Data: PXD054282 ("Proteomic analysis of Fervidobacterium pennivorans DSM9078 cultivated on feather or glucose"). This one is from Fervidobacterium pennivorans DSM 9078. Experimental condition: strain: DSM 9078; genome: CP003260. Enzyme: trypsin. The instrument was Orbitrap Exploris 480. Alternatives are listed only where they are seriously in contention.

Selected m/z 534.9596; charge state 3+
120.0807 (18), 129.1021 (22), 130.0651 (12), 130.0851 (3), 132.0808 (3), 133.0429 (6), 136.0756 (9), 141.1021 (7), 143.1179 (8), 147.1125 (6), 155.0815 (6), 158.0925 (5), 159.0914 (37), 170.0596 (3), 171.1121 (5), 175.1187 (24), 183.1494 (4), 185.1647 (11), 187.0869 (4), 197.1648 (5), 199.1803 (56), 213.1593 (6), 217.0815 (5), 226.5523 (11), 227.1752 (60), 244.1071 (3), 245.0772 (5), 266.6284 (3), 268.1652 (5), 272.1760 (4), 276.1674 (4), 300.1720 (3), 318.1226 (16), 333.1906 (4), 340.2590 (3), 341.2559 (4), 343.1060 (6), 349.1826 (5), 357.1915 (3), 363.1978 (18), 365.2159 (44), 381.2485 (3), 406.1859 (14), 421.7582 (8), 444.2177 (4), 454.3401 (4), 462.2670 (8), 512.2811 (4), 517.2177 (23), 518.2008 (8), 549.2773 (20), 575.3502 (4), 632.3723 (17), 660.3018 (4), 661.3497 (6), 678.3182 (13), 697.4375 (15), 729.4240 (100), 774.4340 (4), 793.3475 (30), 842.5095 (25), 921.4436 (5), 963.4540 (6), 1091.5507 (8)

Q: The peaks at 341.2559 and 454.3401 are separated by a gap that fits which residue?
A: The gap comes to 113.0842. The residue that fits is leucine or isoleucine (L/I), residue mass 113.0841.

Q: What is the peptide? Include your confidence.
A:
  KVIIWGIDEWSTR, 0.99

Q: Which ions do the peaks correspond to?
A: 159.0914 -> immonium W, 793.3475 -> y6, 175.1187 -> y1, 549.2773 -> y4, 363.1978 -> y3, 697.4375 -> b6, 678.3182 -> y5, 963.4540 -> y8, 158.0925 -> y1-NH3, 276.1674 -> y2, 660.3018 -> y5-H2O, 341.2559 -> b3, 454.3401 -> b4, 357.1915 -> int(IWG), 266.6284 -> y4-NH3^2

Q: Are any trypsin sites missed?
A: The count is 1, after K1.

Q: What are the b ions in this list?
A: b3, b4 and b6.

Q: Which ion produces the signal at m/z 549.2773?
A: m/z 549.2773 is identified as y4, representing the last 4 residues (WSTR), charge 1+.